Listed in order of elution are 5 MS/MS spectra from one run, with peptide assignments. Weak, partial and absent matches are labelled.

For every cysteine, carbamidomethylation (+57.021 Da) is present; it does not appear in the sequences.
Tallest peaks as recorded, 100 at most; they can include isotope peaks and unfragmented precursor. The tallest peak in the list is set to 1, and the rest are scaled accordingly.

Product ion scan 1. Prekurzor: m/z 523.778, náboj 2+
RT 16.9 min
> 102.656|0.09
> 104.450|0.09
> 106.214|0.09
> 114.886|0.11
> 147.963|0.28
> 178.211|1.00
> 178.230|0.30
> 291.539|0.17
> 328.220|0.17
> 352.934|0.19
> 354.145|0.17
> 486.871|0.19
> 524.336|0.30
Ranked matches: unidentified

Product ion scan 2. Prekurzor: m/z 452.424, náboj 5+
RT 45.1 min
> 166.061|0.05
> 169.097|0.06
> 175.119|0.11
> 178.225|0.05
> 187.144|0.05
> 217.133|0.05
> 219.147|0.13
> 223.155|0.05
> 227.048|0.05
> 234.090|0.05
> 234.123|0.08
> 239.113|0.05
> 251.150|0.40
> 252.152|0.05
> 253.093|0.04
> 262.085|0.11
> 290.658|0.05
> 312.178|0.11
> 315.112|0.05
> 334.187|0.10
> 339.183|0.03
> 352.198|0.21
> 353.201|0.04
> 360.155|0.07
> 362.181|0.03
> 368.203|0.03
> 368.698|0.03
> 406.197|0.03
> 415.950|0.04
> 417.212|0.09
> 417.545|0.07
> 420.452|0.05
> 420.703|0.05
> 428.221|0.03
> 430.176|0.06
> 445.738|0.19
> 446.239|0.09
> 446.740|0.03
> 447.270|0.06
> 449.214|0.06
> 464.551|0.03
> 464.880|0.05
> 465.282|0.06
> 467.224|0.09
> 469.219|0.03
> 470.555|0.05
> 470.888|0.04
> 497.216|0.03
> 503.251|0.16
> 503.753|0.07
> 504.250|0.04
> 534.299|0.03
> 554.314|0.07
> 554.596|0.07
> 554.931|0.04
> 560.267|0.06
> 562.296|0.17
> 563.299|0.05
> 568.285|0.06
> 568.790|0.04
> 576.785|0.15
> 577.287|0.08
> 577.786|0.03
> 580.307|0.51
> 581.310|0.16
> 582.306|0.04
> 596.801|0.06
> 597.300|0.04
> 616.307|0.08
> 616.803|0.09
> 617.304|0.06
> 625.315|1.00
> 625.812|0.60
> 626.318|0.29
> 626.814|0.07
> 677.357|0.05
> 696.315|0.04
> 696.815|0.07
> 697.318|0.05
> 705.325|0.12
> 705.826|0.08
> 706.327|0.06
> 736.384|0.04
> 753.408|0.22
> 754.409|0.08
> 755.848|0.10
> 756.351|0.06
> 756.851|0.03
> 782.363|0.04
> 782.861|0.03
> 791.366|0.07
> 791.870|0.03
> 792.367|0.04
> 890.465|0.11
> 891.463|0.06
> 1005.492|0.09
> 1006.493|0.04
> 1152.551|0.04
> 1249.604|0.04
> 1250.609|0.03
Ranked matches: no peptide assigned

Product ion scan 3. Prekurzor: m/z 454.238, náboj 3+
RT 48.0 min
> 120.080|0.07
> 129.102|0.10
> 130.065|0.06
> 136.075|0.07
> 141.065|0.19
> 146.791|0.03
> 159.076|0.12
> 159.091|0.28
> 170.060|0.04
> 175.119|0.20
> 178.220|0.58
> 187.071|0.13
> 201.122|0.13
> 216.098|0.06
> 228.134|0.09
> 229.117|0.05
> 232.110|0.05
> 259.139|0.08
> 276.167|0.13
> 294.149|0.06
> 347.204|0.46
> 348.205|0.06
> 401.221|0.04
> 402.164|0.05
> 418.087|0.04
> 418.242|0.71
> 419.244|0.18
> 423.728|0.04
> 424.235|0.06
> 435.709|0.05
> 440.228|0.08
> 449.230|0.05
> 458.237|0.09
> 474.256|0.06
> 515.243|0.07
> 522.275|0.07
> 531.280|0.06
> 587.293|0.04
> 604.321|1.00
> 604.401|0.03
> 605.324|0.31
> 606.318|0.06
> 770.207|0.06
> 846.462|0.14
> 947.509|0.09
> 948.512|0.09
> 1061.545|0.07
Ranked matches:
1) ADINTK(+114.04)WAATR	0.99
Peak labels:
175.119  y1
276.167  y2
347.204  y3
418.242  y4
604.321  y5
846.462  y6
423.728  y6²⁺
947.509  y7
474.256  y7²⁺
1061.545  y8
531.280  y8²⁺
187.071  b2
515.243  b5
259.139  y2-NH3
401.221  y4-NH3
587.293  y5-NH3
294.149  y5-NH3²⁺
522.275  y8-H2O²⁺
159.076  a2
201.122  internal DI-CO
216.098  internal NT
228.134  internal IN
229.117  internal DI
440.228  internal NTK(+114.04)-H2O
458.237  internal NTK(+114.04)
159.091  immonium W
348.205  y3 13C
419.244  y4 13C
605.324  y5 13C
948.512  y7 13C

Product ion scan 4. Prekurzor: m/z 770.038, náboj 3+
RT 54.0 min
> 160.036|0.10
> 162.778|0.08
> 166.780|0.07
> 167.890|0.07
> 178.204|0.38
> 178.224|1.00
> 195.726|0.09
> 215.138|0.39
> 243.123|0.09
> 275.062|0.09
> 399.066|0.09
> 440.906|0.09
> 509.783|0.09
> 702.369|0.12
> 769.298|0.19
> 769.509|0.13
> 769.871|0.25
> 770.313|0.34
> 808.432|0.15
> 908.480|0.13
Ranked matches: unidentified

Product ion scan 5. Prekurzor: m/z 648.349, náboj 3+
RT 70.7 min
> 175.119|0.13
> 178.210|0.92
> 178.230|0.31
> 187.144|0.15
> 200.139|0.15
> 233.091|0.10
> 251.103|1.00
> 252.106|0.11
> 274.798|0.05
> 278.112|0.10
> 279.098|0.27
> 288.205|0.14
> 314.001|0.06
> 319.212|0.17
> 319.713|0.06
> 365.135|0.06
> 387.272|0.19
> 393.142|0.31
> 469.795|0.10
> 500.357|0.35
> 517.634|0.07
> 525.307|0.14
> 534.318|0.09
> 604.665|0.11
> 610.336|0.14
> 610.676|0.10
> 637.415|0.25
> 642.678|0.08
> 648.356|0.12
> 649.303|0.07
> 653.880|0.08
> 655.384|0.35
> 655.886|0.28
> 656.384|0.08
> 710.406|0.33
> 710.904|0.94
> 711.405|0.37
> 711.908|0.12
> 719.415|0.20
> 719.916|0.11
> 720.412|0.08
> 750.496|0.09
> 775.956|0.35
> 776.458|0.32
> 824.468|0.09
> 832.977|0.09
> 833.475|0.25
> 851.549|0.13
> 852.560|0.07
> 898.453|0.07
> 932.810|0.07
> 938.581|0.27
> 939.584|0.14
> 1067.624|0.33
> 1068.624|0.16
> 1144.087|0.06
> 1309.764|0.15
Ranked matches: unknown

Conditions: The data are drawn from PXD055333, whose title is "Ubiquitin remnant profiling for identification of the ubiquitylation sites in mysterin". The biological material was derived from Homo sapiens. Experimental condition: strain: HEK293T; material: cells; genotype: mysterin RZ finger mutant (H4509A) overexpression; extract: K-ε-GG ubiquitin remnant peptide enrichment. Protease used: trypsin. For these measurements the instrument was Orbitrap Fusion Lumos and fragmentation was done by HCD.